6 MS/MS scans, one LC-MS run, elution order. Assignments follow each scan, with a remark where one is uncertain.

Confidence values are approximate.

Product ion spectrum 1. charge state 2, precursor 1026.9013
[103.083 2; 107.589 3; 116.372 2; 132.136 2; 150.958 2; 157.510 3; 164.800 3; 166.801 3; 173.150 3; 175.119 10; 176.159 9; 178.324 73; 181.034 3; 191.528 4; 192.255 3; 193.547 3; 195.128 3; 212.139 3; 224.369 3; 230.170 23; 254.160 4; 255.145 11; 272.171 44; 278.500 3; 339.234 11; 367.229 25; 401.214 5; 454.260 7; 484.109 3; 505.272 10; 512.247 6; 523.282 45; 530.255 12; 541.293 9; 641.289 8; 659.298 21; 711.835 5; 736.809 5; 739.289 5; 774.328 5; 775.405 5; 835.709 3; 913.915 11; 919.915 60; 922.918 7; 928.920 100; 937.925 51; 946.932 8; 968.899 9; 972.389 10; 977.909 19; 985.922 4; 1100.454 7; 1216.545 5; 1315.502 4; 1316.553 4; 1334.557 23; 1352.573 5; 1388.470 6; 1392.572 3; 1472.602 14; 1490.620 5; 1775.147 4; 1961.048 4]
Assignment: (+229.16)-HSS(+79.97)PHQS(+79.97)EDEEEPR (almost certain, 99%)
Mods: a TMT 6/10/11-plex tag on the N-terminus, phosphorylation on S3 and phosphorylation on S7
Backbone bonds with an ion: 8 of 13
Measured neutral mass: 2051.788 Da
Residues the ladder does not order: S3-E8
Labelled peaks:
[103.083 2 ?; 107.589 3 ?; 116.372 2 ?; 132.136 2 ?; 150.958 2 ?; 157.510 3 ?; 164.800 3 ?; 166.801 3 ?; 173.150 3 ?; 175.119 10 y(1); 176.159 9 ?; 178.324 73 ?; 181.034 3 ?; 191.528 4 ?; 192.255 3 ?; 193.547 3 ?; 195.128 3 ?; 212.139 3 ?; 224.369 3 ?; 230.170 23 cleaved tag; 254.160 4 y(2)-H2O; 255.145 11 y(2)-NH3; 272.171 44 y(2); 278.500 3 ?; 339.234 11 a(1); 367.229 25 b(1); 401.214 5 y(3); 454.260 7 b(2); 484.109 3 ?; 505.272 10 ?; 512.247 6 y(4)-H2O; 523.282 45 b(3)-H3PO4; 530.255 12 y(4); 541.293 9 ?; 641.289 8 y(5)-H2O; 659.298 21 y(5); 711.835 5 ?; 736.809 5 ?; 739.289 5 ?; 774.328 5 y(6); 775.405 5 ?; 835.709 3 ?; 913.915 11 ?; 919.915 60 ?; 922.918 7 ?; 928.920 100 ?; 937.925 51 ?; 946.932 8 ?; 968.899 9 ?; 972.389 10 y(8)-H3PO4; 977.909 19 p-H3PO4 2+; 985.922 4 ?; 1100.454 7 y(9)-H3PO4; 1216.545 5 ?; 1315.502 4 ?; 1316.553 4 ?; 1334.557 23 y(11)-H3PO4; 1352.573 5 ?; 1388.470 6 ?; 1392.572 3 ?; 1472.602 14 ?; 1490.620 5 ?; 1775.147 4 ?; 1961.048 4 ?]

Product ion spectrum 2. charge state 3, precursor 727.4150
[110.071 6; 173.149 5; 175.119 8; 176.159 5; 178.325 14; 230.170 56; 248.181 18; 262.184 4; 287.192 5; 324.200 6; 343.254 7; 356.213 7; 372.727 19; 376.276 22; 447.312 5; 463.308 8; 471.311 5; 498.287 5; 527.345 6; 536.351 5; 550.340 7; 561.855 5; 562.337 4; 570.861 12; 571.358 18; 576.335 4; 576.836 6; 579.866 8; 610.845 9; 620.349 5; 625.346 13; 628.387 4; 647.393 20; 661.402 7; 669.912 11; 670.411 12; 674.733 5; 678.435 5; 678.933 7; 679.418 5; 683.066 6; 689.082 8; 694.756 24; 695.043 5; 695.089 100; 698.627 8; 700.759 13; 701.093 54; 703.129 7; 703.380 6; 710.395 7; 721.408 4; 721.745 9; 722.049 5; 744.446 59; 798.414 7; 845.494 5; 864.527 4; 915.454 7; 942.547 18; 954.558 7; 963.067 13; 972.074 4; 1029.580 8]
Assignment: (+229.16)-GS(+79.97)LNK(+229.16)LSPTPPSSK(+229.16) (highly likely, 95%) or (+229.16)-GSLNK(+229.16)LS(+79.97)PTPPSSK(+229.16) (less likely, 5%)
Mods: a TMT 6/10/11-plex tag on the N-terminus, phosphorylation on S2, a TMT 6/10/11-plex tag on K5 and a TMT 6/10/11-plex tag on K14
Backbone bonds with an ion: 9 of 13
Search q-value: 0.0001
Measured neutral mass: 2179.223 Da
Residues the ladder does not order: S2-L6
Labelled peaks under the best match:
[110.071 6 ?; 173.149 5 ?; 175.119 8 ?; 176.159 5 ?; 178.325 14 ?; 230.170 56 cleaved tag; 248.181 18 ?; 262.184 4 ?; 287.192 5 b(1); 324.200 6 y(4) 2+; 343.254 7 ?; 356.213 7 b(2)-H3PO4; 372.727 19 y(5) 2+; 376.276 22 y(1); 447.312 5 ?; 463.308 8 y(2); 471.311 5 ?; 498.287 5 ?; 527.345 6 b(6)-H3PO4 2+; 536.351 5 ?; 550.340 7 y(3); 561.855 5 ?; 562.337 4 ?; 570.861 12 b(7)-H3PO4 2+; 571.358 18 ?; 576.335 4 b(6) 2+; 576.836 6 ?; 579.866 8 ?; 610.845 9 b(7)-H2O 2+; 620.349 5 ?; 625.346 13 ?; 628.387 4 ?; 647.393 20 y(4); 661.402 7 ?; 669.912 11 b(9)-H3PO4 2+; 670.411 12 b(9)-H3PO4 2+ isotope; 674.733 5 ?; 678.435 5 ?; 678.933 7 ?; 679.418 5 ?; 683.066 6 ?; 689.082 8 ?; 694.756 24 p-H3PO4 3+; 695.043 5 ?; 695.089 100 ?; 698.627 8 ?; 700.759 13 ?; 701.093 54 ?; 703.129 7 ?; 703.380 6 ?; 710.395 7 ?; 721.408 4 p-H2O 3+; 721.745 9 p-NH3 3+; 722.049 5 ?; 744.446 59 y(5); 798.414 7 ?; 845.494 5 y(6); 864.527 4 ?; 915.454 7 ?; 942.547 18 y(7); 954.558 7 ?; 963.067 13 ?; 972.074 4 ?; 1029.580 8 y(8)]

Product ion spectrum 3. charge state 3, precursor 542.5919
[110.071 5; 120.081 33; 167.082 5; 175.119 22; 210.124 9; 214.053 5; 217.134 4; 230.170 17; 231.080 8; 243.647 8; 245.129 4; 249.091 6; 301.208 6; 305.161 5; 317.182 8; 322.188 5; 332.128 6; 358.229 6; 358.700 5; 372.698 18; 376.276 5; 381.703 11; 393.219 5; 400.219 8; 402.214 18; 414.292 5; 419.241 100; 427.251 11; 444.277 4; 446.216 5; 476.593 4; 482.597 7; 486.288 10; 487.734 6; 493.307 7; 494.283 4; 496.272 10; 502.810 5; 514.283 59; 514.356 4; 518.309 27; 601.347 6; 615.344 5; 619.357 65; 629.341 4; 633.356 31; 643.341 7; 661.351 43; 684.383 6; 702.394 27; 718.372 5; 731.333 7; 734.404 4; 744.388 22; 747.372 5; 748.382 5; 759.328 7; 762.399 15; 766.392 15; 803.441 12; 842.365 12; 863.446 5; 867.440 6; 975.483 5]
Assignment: (+229.16)-AGS(+79.97)SFTM(+15.99)TVPFR (more likely than not, 70%) or (+229.16)-AGSS(+79.97)FTM(+15.99)TVPFR (less likely, 25%)
Measured neutral mass: 1624.754 Da
Labelled peaks under the best match:
[110.071 5 ?; 120.081 33 Imm-F; 167.082 5 ?; 175.119 22 y(1); 210.124 9 y(3) 2+; 214.053 5 ?; 217.134 4 internal-PF-CO; 230.170 17 cleaved tag; 231.080 8 internal-TM(+15.99)-H2O; 243.647 8 ?; 245.129 4 internal-PF; 249.091 6 internal-TM(+15.99); 301.208 6 b(1); 305.161 5 y(2)-NH3; 317.182 8 ?; 322.188 5 y(2); 332.128 6 ?; 358.229 6 b(2); 358.700 5 ?; 372.698 18 ?; 376.276 5 ?; 381.703 11 ?; 393.219 5 ?; 400.219 8 ?; 402.214 18 y(3)-NH3; 414.292 5 ?; 419.241 100 y(3); 427.251 11 b(3)-H3PO4; 444.277 4 ?; 446.216 5 ?; 476.593 4 ?; 482.597 7 ?; 486.288 10 ?; 487.734 6 ?; 493.307 7 ?; 494.283 4 ?; 496.272 10 ?; 502.810 5 ?; 514.283 59 b(4)-H3PO4; 514.356 4 ?; 518.309 27 y(4); 601.347 6 y(5)-H2O; 615.344 5 ?; 619.357 65 y(5); 629.341 4 ?; 633.356 31 ?; 643.341 7 ?; 661.351 43 b(5)-H3PO4; 684.383 6 ?; 702.394 27 y(6)-CH4SO; 718.372 5 ?; 731.333 7 a(5); 734.404 4 ?; 744.388 22 ?; 747.372 5 ?; 748.382 5 y(6)-H2O; 759.328 7 b(5); 762.399 15 b(6)-H3PO4; 766.392 15 y(6); 803.441 12 y(7)-CH4SO; 842.365 12 b(6)-H2O; 863.446 5 ?; 867.440 6 y(7); 975.483 5 ?]

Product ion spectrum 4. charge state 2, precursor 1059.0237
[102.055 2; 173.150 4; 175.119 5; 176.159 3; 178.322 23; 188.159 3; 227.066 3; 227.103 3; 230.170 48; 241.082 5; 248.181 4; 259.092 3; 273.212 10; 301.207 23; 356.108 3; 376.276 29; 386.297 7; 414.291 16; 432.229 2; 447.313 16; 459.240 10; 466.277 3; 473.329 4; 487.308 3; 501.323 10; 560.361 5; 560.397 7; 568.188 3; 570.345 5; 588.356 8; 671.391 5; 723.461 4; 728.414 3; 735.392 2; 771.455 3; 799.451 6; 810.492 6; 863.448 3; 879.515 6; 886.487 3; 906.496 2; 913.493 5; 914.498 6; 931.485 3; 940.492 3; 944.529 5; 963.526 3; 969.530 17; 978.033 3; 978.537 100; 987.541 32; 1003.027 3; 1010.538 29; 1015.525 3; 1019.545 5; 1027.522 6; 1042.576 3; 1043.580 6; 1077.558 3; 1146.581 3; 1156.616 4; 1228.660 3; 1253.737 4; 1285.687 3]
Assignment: (+229.16)-ALSSM(+15.99)GANYS(+79.97)SYLAK(+229.16) (highly likely, 95%)
Mods: a TMT 6/10/11-plex tag on the N-terminus, oxidation on M5, phosphorylation on S10 and a TMT 6/10/11-plex tag on K15
Backbone bonds with an ion: 11 of 14
Measured neutral mass: 2116.033 Da
Residues the ladder does not order: G6-A7, N8-S10
Labelled peaks:
[102.055 2 ?; 173.150 4 ?; 175.119 5 ?; 176.159 3 ?; 178.322 23 ?; 188.159 3 ?; 227.066 3 ?; 227.103 3 ?; 230.170 48 cleaved tag; 241.082 5 ?; 248.181 4 ?; 259.092 3 ?; 273.212 10 a(1); 301.207 23 b(1); 356.108 3 ?; 376.276 29 y(1); 386.297 7 a(2); 414.291 16 b(2); 432.229 2 ?; 447.313 16 y(2); 459.240 10 ?; 466.277 3 ?; 473.329 4 a(3); 487.308 3 ?; 501.323 10 b(3); 560.361 5 a(4); 560.397 7 y(3); 568.188 3 ?; 570.345 5 b(4)-H2O; 588.356 8 b(4); 671.391 5 b(5)-CH4SO; 723.461 4 y(4); 728.414 3 b(6)-CH4SO; 735.392 2 b(5); 771.455 3 ?; 799.451 6 b(7)-CH4SO; 810.492 6 y(5); 863.448 3 b(7); 879.515 6 y(6)-H3PO4; 886.487 3 ?; 906.496 2 ?; 913.493 5 b(8)-CH4SO; 914.498 6 ?; 931.485 3 ?; 940.492 3 ?; 944.529 5 ?; 963.526 3 ?; 969.530 17 ?; 978.033 3 ?; 978.537 100 ?; 987.541 32 ?; 1003.027 3 ?; 1010.538 29 ?; 1015.525 3 ?; 1019.545 5 ?; 1027.522 6 ?; 1042.576 3 y(7)-H3PO4; 1043.580 6 ?; 1077.558 3 ?; 1146.581 3 ?; 1156.616 4 y(8)-H3PO4; 1228.660 3 ?; 1253.737 4 ?; 1285.687 3 ?]

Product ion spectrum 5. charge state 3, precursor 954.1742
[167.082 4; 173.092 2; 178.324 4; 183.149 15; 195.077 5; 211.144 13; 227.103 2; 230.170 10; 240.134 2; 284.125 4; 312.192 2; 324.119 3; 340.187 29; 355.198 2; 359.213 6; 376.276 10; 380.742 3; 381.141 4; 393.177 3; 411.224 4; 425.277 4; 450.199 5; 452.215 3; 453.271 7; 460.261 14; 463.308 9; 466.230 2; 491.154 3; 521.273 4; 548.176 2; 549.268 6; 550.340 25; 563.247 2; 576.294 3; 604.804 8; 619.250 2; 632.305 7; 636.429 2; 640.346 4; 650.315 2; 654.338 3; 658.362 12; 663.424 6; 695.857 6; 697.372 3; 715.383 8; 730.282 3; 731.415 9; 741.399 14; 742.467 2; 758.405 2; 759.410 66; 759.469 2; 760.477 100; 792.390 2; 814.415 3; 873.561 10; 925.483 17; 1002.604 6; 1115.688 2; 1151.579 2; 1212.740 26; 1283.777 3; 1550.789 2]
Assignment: (+229.16)-ETPTTPS(+79.97)PEGVTAAPLEIPISSK(+229.16) (almost certain, 98%)
Mods: a TMT 6/10/11-plex tag on the N-terminus, phosphorylation on S7 and a TMT 6/10/11-plex tag on K23
Backbone bonds with an ion: 14 of 22
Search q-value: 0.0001
Measured neutral mass: 2859.501 Da
Residues the ladder does not order: P3-T4, P6-A13
Labelled peaks:
[167.082 4 ?; 173.092 2 internal-TA; 178.324 4 ?; 183.149 15 internal-PL-CO; 195.077 5 ?; 211.144 13 internal-PL; 227.103 2 internal-PE; 230.170 10 cleaved tag; 240.134 2 internal-AAP; 284.125 4 internal-PEG; 312.192 2 ?; 324.119 3 ?; 340.187 29 internal-PLE; 355.198 2 ?; 359.213 6 b(1); 376.276 10 y(1); 380.742 3 y(5) 2+; 381.141 4 ?; 393.177 3 ?; 411.224 4 internal-APLE; 425.277 4 ?; 450.199 5 ?; 452.215 3 ?; 453.271 7 internal-PLEI; 460.261 14 b(2); 463.308 9 y(2); 466.230 2 ?; 491.154 3 internal-PS(+79.97)PE; 521.273 4 ?; 548.176 2 internal-PS(+79.97)PEG; 549.268 6 ?; 550.340 25 y(3); 563.247 2 ?; 576.294 3 ?; 604.804 8 ?; 619.250 2 ?; 632.305 7 ?; 636.429 2 ?; 640.346 4 b(4)-H2O; 650.315 2 ?; 654.338 3 ?; 658.362 12 b(4); 663.424 6 y(4); 695.857 6 ?; 697.372 3 ?; 715.383 8 ?; 730.282 3 ?; 731.415 9 a(5); 741.399 14 b(5)-H2O; 742.467 2 y(5)-H2O; 758.405 2 ?; 759.410 66 b(5); 759.469 2 ?; 760.477 100 y(5); 792.390 2 ?; 814.415 3 ?; 873.561 10 y(6); 925.483 17 b(7)-H3PO4; 1002.604 6 y(7); 1115.688 2 y(8); 1151.579 2 b(9)-H3PO4; 1212.740 26 y(9); 1283.777 3 y(10); 1550.789 2 b(14)-H3PO4]

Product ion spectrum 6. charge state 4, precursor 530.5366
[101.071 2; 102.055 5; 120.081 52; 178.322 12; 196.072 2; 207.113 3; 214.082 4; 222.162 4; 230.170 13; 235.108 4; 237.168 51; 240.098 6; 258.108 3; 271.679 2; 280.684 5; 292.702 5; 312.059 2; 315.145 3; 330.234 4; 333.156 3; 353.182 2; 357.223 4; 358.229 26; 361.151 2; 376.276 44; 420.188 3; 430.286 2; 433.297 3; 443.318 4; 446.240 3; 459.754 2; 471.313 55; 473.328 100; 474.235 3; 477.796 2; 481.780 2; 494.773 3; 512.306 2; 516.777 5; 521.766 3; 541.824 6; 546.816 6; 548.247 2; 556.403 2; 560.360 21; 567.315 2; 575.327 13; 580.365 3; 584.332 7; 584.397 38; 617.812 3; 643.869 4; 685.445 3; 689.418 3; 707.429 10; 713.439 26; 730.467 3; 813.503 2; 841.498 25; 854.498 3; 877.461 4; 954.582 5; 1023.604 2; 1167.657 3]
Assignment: (+229.16)-QIIEQLS(+79.97)SGFFSPK(+229.16) (highly likely, 85%) or (+229.16)-QIIEQLSS(+79.97)GFFSPK(+229.16) (less likely, 15%)
Mods: a TMT 6/10/11-plex tag on the N-terminus, phosphorylation on S7 and a TMT 6/10/11-plex tag on K14
Backbone bonds with an ion: 11 of 13
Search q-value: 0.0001
Measured neutral mass: 2118.117 Da
Residues the ladder does not order: S7-G9
Labelled peaks under the best match:
[101.071 2 Imm-Q; 102.055 5 Imm-E; 120.081 52 Imm-F; 178.322 12 ?; 196.072 2 ?; 207.113 3 internal-FS-CO; 214.082 4 ?; 222.162 4 ?; 230.170 13 cleaved tag; 235.108 4 internal-FS; 237.168 51 y(2) 2+; 240.098 6 internal-EQ-H2O; 258.108 3 internal-EQ; 271.679 2 y(3)-H2O 2+; 280.684 5 y(3) 2+; 292.702 5 ?; 312.059 2 internal-S(+79.97)SG; 315.145 3 ?; 330.234 4 a(1); 333.156 3 ?; 353.182 2 ?; 357.223 4 ?; 358.229 26 b(1); 361.151 2 ?; 376.276 44 y(1); 420.188 3 ?; 430.286 2 ?; 433.297 3 ?; 443.318 4 a(2); 446.240 3 ?; 459.754 2 ?; 471.313 55 b(2); 473.328 100 y(2); 474.235 3 ?; 477.796 2 ?; 481.780 2 ?; 494.773 3 ?; 512.306 2 ?; 516.777 5 ?; 521.766 3 ?; 541.824 6 ?; 546.816 6 ?; 548.247 2 ?; 556.403 2 a(3); 560.360 21 y(3); 567.315 2 ?; 575.327 13 ?; 580.365 3 ?; 584.332 7 ?; 584.397 38 b(3); 617.812 3 ?; 643.869 4 ?; 685.445 3 a(4); 689.418 3 y(4)-H2O; 707.429 10 y(4); 713.439 26 b(4); 730.467 3 ?; 813.503 2 a(5); 841.498 25 b(5); 854.498 3 y(5); 877.461 4 ?; 954.582 5 b(6); 1023.604 2 b(7)-H3PO4; 1167.657 3 b(9)-H3PO4]

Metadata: The analysed material came from Mus musculus. Sample conditions: strain: C57BL/6J; material: quadriceps muscle; extract: TiO2 phosphopeptide enrichment (acetyl-lysine flow-through); sex: male; mixed groups: young, aged, aged + Corylin, pooled reference. Proteolytic enzyme: trypsin. The data come from Orbitrap Fusion Lumos.